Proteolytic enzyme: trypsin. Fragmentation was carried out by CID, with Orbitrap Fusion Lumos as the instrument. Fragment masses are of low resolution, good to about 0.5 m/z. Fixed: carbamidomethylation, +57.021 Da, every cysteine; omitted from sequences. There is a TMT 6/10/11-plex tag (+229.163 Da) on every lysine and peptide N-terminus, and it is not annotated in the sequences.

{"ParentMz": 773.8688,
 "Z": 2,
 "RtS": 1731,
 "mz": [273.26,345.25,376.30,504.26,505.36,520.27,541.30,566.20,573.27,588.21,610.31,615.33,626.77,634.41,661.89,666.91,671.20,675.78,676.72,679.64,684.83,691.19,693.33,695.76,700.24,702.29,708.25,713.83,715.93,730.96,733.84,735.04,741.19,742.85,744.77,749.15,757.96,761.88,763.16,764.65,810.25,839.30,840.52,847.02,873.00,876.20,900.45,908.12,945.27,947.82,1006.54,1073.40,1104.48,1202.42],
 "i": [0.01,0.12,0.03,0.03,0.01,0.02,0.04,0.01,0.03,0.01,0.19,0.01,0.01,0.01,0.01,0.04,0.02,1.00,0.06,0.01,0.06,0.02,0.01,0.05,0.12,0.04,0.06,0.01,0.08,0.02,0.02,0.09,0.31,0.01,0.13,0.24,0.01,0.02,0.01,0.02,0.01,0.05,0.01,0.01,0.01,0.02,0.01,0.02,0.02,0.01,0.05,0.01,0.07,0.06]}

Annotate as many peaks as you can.
376.30 -> y1 +K | 504.26 -> y2 +Q | 839.30 -> y5 +PAS(ph) | 1006.54 -> y6 +S(ph) | 1202.42 -> y8 +PV | 345.25 -> b1 +D | 541.30 -> b3 +PV | 708.25 -> b4 +S(ph) | 573.27 -> y3-H3PO4 | 741.19 -> y5-H3PO4 | 1104.48 -> y8-H3PO4 | 610.31 -> b4-H3PO4 | 945.27 -> b7-H3PO4 | 1073.40 -> b8-H3PO4 | 505.36 -> y2 iso1

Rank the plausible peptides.
DPVS(ph)PAS(ph)QK
Posterior probability: 99%
Competing matches: none found